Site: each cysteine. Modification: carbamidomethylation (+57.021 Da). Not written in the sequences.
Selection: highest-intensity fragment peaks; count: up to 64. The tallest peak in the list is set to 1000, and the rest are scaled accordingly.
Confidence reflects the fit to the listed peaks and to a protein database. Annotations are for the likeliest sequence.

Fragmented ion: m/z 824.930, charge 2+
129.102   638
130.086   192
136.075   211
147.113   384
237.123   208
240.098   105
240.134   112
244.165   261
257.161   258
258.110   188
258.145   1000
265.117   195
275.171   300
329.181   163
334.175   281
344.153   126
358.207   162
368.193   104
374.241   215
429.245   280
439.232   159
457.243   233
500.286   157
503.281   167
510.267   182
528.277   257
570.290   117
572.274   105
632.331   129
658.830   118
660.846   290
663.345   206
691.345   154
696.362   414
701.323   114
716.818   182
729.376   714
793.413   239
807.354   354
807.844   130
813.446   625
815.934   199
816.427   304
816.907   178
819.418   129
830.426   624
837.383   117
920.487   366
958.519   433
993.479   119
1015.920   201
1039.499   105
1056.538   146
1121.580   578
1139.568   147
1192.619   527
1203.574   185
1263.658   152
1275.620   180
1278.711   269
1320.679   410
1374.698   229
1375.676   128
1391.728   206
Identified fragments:
129.102	y1-H2O
130.086	y1-NH3
136.075	Y immonium
147.113	y1
240.134	b3-H2O
257.161	y2-H2O
258.145	b3
275.171	y2
329.181	b4
368.193	b5-H2O
374.241	y3
429.245	a6
439.232	b6-H2O
457.243	b6
500.286	a7
503.281	y4
510.267	b7-H2O
528.277	b7
632.331	y5
660.846	y12++
663.345	a8
691.345	b8
696.362	y13++
729.376	y6
815.934	prec-H2O++
816.427	prec-NH3++
830.426	y7
920.487	b10
958.519	y8
1121.580	y9
1192.619	y10
1263.658	y11
1275.620	b13
1320.679	y12
1374.698	b14
1391.728	y13
First choice: SGIAGAAYKTPEEVQK
Estimated confidence: 0.99
Modifications: none; Formula: C72H117N19O25; Calculated mass: 1647.8468 Da; Cleavages seen: 13 of 15; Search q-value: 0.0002; Stretches of unproven order: S1-I3

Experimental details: The digestion used trypsin. These are HCD spectra.